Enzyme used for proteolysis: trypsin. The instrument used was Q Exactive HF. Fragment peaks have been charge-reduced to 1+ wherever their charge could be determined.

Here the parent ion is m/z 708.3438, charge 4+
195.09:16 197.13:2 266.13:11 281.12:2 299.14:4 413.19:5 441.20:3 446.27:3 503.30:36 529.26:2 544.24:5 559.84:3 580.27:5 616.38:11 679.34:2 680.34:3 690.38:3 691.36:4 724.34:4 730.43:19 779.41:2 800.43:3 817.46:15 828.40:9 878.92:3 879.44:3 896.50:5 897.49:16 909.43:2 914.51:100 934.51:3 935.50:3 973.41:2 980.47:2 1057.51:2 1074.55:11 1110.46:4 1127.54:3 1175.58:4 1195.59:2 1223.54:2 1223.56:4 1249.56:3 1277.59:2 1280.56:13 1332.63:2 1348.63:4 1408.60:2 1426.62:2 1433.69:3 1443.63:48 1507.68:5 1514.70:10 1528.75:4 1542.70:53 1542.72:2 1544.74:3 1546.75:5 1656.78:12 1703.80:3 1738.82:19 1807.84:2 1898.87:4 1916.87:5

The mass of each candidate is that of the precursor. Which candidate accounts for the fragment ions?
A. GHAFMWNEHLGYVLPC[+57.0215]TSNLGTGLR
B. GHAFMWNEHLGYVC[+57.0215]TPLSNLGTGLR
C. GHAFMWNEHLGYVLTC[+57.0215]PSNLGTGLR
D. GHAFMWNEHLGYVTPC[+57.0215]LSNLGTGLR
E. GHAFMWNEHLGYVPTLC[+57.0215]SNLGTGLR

GHAFMWNEHLGYVLTC[+57.0215]PSNLGTGLR (C).

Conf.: 99%
Identified fragments: 446.27 y(4), 503.30 y(5), 616.38 y(6), 730.43 y(7), 817.46 y(8), 914.51 y(9), 1074.55 y(10), 1175.58 y(11), 879.44 y(23)^3, 195.09 b(2), 266.13 b(3), 413.19 b(4), 544.24 b(5), 973.41 b(8), 1110.46 b(9), 1223.54 b(10), 1280.56 b(11), 1443.63 b(12), 1542.70 b(13), 828.40 b(14)^2, 878.92 b(15)^2, 1916.87 b(16), 800.43 y(8)-NH3, 896.50 y(9)-H2O, 897.49 y(9)-NH3, 1057.51 y(10)-NH3, 529.26 y(10)-NH3^2, 1738.82 b(15)-H2O, 1898.87 b(16)-H2O, 1514.70 a(13), 281.12 int PSN-H2O, 299.14 int PSN